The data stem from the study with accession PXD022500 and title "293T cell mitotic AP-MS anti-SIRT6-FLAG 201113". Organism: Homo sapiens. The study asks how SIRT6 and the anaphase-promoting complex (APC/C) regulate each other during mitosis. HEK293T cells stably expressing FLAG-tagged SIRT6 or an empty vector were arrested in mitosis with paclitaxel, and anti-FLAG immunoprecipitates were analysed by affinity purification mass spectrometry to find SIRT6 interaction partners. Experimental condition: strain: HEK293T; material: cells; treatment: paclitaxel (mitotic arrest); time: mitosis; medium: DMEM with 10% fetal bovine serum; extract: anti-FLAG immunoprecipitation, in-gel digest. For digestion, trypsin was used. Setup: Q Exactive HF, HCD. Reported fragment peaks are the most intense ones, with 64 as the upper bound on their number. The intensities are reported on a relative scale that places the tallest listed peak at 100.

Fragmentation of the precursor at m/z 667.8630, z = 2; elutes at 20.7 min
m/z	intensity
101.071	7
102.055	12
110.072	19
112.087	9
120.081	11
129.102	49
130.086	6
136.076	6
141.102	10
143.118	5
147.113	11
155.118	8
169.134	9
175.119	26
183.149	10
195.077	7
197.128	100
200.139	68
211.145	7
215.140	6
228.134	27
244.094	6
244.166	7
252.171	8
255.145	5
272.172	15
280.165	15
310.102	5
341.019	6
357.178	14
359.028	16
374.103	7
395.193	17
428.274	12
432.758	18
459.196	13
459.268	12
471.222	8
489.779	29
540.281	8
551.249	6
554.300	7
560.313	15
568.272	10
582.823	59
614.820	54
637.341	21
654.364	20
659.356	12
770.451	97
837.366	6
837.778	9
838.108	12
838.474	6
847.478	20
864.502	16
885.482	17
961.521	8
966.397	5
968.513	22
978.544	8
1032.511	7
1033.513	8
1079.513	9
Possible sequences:
* [Carbamidomethyl]-GLENPLPERPR 0.70
Measured neutral mass: 1333.711 Da
Peak annotations:
175.119  y1 +R
272.172  y2 +P
428.274  y3 +R
654.364  y5 +PE
864.502  y7 +PL
432.758  y7++
978.544  y8 +N
489.779  y8++
554.300  y9++ +E
228.134  b2 +[Carbamidomethyl]-GL
357.178  b3 +E
471.222  b4 +N
568.272  b5 +P
255.145  y2-NH3
540.281  y4-NH3
637.341  y5-NH3
847.478  y7-NH3
961.521  y8-NH3
551.249  b5-NH3
200.139  a2
659.356  precursor-NH3++
102.055  immonium E
112.087  immonium R-NH3